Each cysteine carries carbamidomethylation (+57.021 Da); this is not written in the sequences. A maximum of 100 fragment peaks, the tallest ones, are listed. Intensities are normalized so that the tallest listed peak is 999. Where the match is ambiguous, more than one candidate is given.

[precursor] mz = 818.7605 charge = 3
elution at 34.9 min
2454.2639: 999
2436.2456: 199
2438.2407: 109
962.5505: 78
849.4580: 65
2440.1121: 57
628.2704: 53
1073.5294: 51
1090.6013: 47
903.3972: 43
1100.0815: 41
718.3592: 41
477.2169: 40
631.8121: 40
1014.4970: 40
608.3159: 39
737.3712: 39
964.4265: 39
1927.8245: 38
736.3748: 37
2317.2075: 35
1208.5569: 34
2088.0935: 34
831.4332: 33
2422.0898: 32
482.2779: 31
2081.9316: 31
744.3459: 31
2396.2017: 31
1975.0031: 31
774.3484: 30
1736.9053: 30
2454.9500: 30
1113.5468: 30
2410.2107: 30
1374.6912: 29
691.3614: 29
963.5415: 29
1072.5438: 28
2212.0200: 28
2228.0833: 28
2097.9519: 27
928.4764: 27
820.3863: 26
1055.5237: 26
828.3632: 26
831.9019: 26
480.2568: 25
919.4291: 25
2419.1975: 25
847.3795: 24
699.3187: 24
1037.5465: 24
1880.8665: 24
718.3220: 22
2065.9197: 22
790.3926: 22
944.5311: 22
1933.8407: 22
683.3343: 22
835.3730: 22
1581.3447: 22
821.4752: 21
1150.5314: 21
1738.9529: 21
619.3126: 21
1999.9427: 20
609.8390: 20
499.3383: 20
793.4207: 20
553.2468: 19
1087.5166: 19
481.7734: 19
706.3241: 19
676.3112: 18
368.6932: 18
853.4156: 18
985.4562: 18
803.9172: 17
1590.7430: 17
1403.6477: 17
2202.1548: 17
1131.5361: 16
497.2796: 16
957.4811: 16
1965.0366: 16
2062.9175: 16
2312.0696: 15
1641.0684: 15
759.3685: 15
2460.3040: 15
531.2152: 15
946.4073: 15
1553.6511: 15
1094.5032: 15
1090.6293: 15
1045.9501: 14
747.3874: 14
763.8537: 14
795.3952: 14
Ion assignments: y(4) = 477.22, y(6) = 718.36, y(9) = 1073.53, y(16) = 1975.00, y(17) = 2088.09, y(19) = 2317.21, b(4) = 480.26, b(5) = 608.32, b(6) = 736.37, b(6)(2+) = 368.69, b(7) = 849.46, b(8) = 962.55, b(8)(2+) = 481.77, b(9) = 1090.60, b(10)(2+) = 609.84, b(11)(2+) = 691.36, b(14) = 1736.91, b(18) = 2202.15, y(8)-NH3 = 928.48, y(9)-H2O = 1055.52, y(18)-NH3(2+) = 1100.08, b(7)-H2O = 831.43, b(8)-H2O = 944.53, parent = 2454.26
Suggested sequence: HTQLQQILQQYQQVIQHSPH
Confidence: very high
Theoretical neutral mass: 2453.2564 Da
Precursor mass error: +1.3 ppm
Bonds covered: 13 of 19
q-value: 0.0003
Measured neutral mass: 2453.260 Da
Order not fixed by the main ion series: T2-Q3, Q12-V14, I15-Q16, H17-S18, P19-H20

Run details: The sample comes from Mus musculus. Recorded for this sample: material: bone marrow myeloma cells; treatment: immunoprecipitation with anti-YBX1 antibody; extract: YBX1 immunoprecipitate, in-gel trypsin digest. The digesting enzyme was trypsin. Which instrument and fragmentation? Q Exactive HF and CID.